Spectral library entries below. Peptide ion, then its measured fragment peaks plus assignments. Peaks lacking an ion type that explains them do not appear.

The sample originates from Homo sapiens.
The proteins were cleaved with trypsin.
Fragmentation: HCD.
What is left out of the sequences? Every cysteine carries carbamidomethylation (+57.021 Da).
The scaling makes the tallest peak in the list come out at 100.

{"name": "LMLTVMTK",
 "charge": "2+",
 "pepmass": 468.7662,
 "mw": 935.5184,
 "data": [[129.102, 6.51, "y1-H2O"], [130.087, 3.90, "y1-NH3"], [147.113, 7.80, "y1"], [187.144, 1.28, "internal-LT-CO"], [197.128, 4.78, "internal-LT-H2O"], [201.122, 3.20, "internal-TV"], [215.139, 4.77, "internal-LT"], [217.137, 83.01, "a2"], [230.150, 4.03, "y2-H2O"], [233.095, 1.30, "internal-MT"], [245.131, 30.93, "b2"], [248.160, 17.88, "y2"], [290.161, 1.32, "y5++"], [296.196, 13.84, "internal-LTV-H2O"], [314.208, 5.61, "internal-LTV"], [328.168, 3.77, "internal-MLT-H2O"], [332.162, 3.59, "internal-TVM"], [346.177, 3.71, "internal-MLT"], [361.189, 1.33, "y3-H2O"], [379.200, 23.18, "y3"], [445.247, 2.61, "internal-MLTV"], [478.268, 15.17, "y4"], [561.303, 1.17, "y5-H2O"], [579.316, 35.45, "y5"], [674.386, 9.33, "y6-H2O"], [692.400, 100.00, "y6"], [805.430, 3.83, "y7-H2O"], [823.440, 31.30, "y7"]]}
Estimated confidence: secure

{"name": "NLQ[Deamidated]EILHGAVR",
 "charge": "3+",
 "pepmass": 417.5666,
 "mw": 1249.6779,
 "data": [[87.056, 13.13, "a1"], [101.071, 2.50, "internal-GA-CO"], [102.055, 17.44, "imm(E)"], [110.072, 76.22, "imm(H)"], [112.087, 1.93, "imm(R-NH3)"], [129.066, 3.74, "internal-GA"], [158.093, 5.58, "y1-NH3"], [175.119, 23.44, "y1"], [200.139, 75.10, "a2"], [211.108, 8.04, "b2-NH3"], [215.139, 18.54, "internal-LQ[Deamidated]-CO"], [223.156, 3.65, "internal-LH-CO"], [228.134, 10.71, "b2"], [231.097, 12.21, "internal-Q[Deamidated]E-CO"], [241.082, 8.76, "internal-Q[Deamidated]E-H2O"], [243.134, 9.64, "internal-LQ[Deamidated]"], [251.150, 10.25, "internal-LH"], [257.160, 5.79, "y2-NH3"], [259.093, 29.54, "internal-Q[Deamidated]E"], [266.124, 4.40, "internal-HGA"], [270.156, 54.35, "y5++"], [274.186, 3.44, "y2"], [326.698, 25.81, "y6++"], [345.225, 7.78, "y3"], [354.167, 8.55, "internal-LQ[Deamidated]E-H2O"], [357.177, 2.26, "b3"], [364.233, 1.69, "internal-ILH"], [365.194, 3.12, "internal-HGAV"], [372.177, 10.60, "internal-LQ[Deamidated]E"], [383.242, 8.59, "y7++"], [385.220, 3.81, "y4-NH3"], [402.246, 100.00, "y4"], [438.757, 23.85, "y8-H2O++"], [447.762, 11.12, "y8++"], [503.279, 29.79, "y9-H2O++"], [512.282, 13.71, "y9++"], [522.278, 4.65, "y5-NH3"], [539.305, 77.78, "y5"], [568.824, 2.31, "y10++"], [652.389, 43.92, "y6"], [765.474, 13.76, "y7"], [876.498, 2.92, "y8-H2O"], [894.516, 4.92, "y8"]]}
Estimated confidence: secure

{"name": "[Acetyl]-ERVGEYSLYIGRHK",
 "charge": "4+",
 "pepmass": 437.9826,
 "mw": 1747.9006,
 "data": [[102.055, 12.93, "imm(E)"], [110.071, 5.40, "imm(H)"], [129.102, 11.35, "y1-H2O"], [130.087, 6.02, "y1-NH3"], [136.076, 100.00, "imm(Y)"], [144.066, 2.85, "a1"], [147.113, 11.27, "y1"], [164.586, 3.47, "b2++"], [173.128, 19.63, "internal-SL-CO"], [201.124, 8.17, "internal-SL"], [223.108, 4.31, "internal-YS-CO"], [249.160, 12.68, "internal-LY-CO"], [251.104, 4.43, "internal-YS"], [277.158, 3.25, "internal-LY"], [305.694, 5.41, "y5++"], [307.153, 7.37, "b5++"], [310.154, 4.90, "b2-H2O"], [328.163, 4.71, "b2"], [346.179, 3.41, "internal-YSL-H2O"], [364.190, 4.01, "internal-YSL"], [387.226, 13.83, "y6++"], [443.766, 11.48, "y7++"], [466.239, 8.48, "b4-H2O"], [478.280, 6.18, "y8-H2O++"], [484.250, 17.71, "b4"], [487.283, 27.12, "y8++"], [497.296, 25.44, "y4"], [568.820, 6.63, "y9++"], [595.289, 8.11, "b5-H2O"], [610.381, 22.25, "y5"], [613.293, 37.11, "b5"], [773.443, 22.18, "y6"], [776.363, 6.05, "b6"], [863.401, 5.47, "b7"], [886.543, 3.98, "y7"], [973.570, 2.68, "y8"]]}
Estimated confidence: secure

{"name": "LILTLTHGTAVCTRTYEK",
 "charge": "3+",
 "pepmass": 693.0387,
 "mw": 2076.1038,
 "data": [[110.070, 5.43, "imm(H)"], [129.102, 13.29, "y1-H2O"], [130.086, 8.58, "y1-NH3"], [136.075, 16.11, "imm(Y)"], [147.112, 16.22, "y1"], [187.143, 7.55, "internal-LT-CO"], [199.180, 99.44, "a2"], [215.138, 10.76, "internal-LT"], [227.175, 53.96, "b2"], [239.113, 7.79, "internal-TH"], [258.144, 9.68, "y2-H2O"], [340.258, 4.36, "b3"], [423.296, 7.41, "b4-H2O"], [441.305, 7.42, "b4"], [564.282, 2.76, "y9++"], [579.951, 5.63, "y15+++"], [617.647, 12.84, "y16+++"], [643.312, 12.03, "y11++"], [655.341, 3.11, "y17+++"], [711.840, 28.10, "y12++"], [753.368, 4.25, "y13-H2O++"], [762.363, 24.53, "y13++"], [818.904, 21.14, "y14++"], [860.415, 4.96, "y15-H2O++"], [869.432, 60.25, "y15++"], [916.959, 14.46, "y16-H2O++"], [917.468, 17.87, "y16-NH3++"], [925.972, 100.00, "y16++"], [957.439, 10.43, "y7"], [982.509, 15.11, "y17++"], [1056.509, 6.50, "y8"], [1127.554, 7.21, "y9"], [1285.611, 22.07, "y11"]]}
Estimated confidence: secure